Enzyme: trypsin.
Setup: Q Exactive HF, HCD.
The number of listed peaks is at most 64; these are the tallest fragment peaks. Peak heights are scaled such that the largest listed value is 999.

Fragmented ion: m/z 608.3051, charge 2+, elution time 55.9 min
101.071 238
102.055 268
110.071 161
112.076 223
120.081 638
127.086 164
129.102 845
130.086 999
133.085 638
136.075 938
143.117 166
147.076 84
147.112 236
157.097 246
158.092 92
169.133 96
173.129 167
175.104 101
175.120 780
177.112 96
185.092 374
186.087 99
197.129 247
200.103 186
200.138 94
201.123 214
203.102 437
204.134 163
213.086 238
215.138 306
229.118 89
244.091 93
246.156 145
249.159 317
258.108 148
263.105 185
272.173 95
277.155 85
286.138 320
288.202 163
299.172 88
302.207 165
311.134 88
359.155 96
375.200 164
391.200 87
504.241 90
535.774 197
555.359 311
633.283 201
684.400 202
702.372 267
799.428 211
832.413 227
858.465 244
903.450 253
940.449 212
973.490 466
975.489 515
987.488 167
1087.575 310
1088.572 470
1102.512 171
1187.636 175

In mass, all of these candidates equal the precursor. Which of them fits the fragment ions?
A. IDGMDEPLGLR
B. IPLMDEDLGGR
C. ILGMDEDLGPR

A, namely IDGMDEPLGLR. Ion types: b and y; matched: 9 for A, 2 for B and 3 for C.

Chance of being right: 0.99
Peak identities: 102.06 is Imm-E, 158.09 is y1-NH3, 175.12 is y1, 201.12 is a2, 229.12 is b2, 286.14 is b3, 288.20 is y2, 555.36 is y5, 684.40 is y6, 799.43 is y7, 987.49 is y9, 1102.51 is y10